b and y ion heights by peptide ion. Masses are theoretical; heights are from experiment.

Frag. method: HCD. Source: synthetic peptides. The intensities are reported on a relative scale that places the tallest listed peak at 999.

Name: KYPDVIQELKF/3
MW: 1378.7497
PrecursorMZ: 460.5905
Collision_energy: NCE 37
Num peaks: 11
166.086 576 y1
292.166 269 b2
294.181 999 y2
389.218 38 b3
407.265 307 y3
504.245 768 b4
536.308 154 y4
603.314 884 b5
664.366 231 y5
716.398 77 b6
777.451 38 y6

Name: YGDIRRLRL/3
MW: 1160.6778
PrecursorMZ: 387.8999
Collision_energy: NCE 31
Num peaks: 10
132.102 182 y1
221.092 121 b2
279.198 121 y4²⁺
288.203 182 y2
336.119 151 b3
357.248 696 y5²⁺
401.287 212 y3
413.790 999 y6²⁺
471.304 121 y7²⁺
499.815 817 y8²⁺

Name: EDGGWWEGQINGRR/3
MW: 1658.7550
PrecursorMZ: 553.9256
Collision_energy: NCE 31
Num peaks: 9
175.119 30 y1
245.077 20 b2
400.728 230 y7²⁺
465.249 350 y8²⁺
558.289 999 y9²⁺
651.329 170 y10²⁺
679.839 60 y11²⁺
708.350 270 y12²⁺
765.863 80 y13²⁺

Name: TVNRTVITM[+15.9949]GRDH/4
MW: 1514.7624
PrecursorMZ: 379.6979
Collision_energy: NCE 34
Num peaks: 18
156.077 300 y1
201.123 120 b2
236.137 60 b4²⁺
242.617 50 y4²⁺
286.661 10 b5²⁺
316.134 70 y5²⁺
366.658 170 y6²⁺
423.200 40 y7²⁺
439.223 80 y11³⁺
454.238 90 b12³⁺
471.267 999 b4
484.226 420 y4
572.315 50 b5
631.262 180 y5
658.330 20 y11²⁺
671.383 20 b6
732.309 210 y6
845.393 20 y7

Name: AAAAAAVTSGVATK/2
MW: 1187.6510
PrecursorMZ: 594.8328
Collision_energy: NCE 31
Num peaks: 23
143.081 480 b2
147.113 180 y1
214.119 999 b3
248.160 100 y2
285.156 769 b4
319.198 200 y3
356.193 509 b5
381.721 20 y8²⁺
418.266 60 y4
427.230 250 b6
475.287 150 y5
488.277 20 y11²⁺
526.298 70 b7
562.320 260 y6
627.346 40 b8
663.367 779 y7
714.378 20 b9
762.436 659 y8
771.400 20 b10
833.473 849 y9
904.510 669 y10
975.547 280 y11
1046.584 140 y12

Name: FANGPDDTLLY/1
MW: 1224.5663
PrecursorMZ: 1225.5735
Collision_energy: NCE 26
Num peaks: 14
219.113 20 b2
295.165 20 y2
333.156 50 b3
390.177 80 b4
487.230 20 b5
602.257 210 b6
717.284 340 b7
818.332 440 b8
836.404 370 y7
893.425 480 y8
931.416 889 b9
1007.468 370 y9
1044.500 999 b10
1078.505 40 y10

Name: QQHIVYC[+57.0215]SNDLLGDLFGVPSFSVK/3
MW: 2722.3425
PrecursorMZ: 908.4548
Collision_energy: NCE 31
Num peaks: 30
147.113 40 y1
246.181 20 y2
257.124 20 b2
333.213 100 y3
394.183 70 b3
465.219 20 b7²⁺
480.282 70 y4
507.267 90 b4
508.735 10 b8²⁺
565.756 20 b9²⁺
567.314 40 y5
606.336 180 b5
623.269 410 b10²⁺
664.366 999 y6
679.812 90 b11²⁺
763.435 100 y7
769.399 120 b6
820.456 420 y8
822.378 50 b14²⁺
929.430 70 b7
967.525 330 y9
1016.462 20 b8
1080.609 80 y10
1130.505 10 b9
1195.636 50 y11
1245.532 80 b10
1252.657 210 y12
1358.616 50 b11
1365.741 50 y13
1471.700 10 b12

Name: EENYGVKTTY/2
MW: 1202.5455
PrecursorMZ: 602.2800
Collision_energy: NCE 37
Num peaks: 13
182.081 999 y1
259.092 640 b2
283.129 435 y2
373.135 243 b3
384.177 77 y3
512.271 871 y4
593.220 51 b5
611.340 154 y5
668.361 423 y6
692.289 26 b6
831.425 128 y7
921.431 38 b8
945.468 38 y8

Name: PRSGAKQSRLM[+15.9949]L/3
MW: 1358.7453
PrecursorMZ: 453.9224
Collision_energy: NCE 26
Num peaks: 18
132.102 160 y1
254.161 80 b2
279.137 80 y2
299.177 410 b6²⁺
363.206 500 b7²⁺
382.210 90 y6²⁺
398.215 80 b4
406.722 60 b8²⁺
446.258 110 y7²⁺
469.252 969 b5
484.773 190 b9²⁺
510.287 40 y9²⁺
541.315 160 b10²⁺
548.323 100 y4
597.347 999 b6
614.833 470 b11²⁺
635.354 929 y5
763.413 789 y6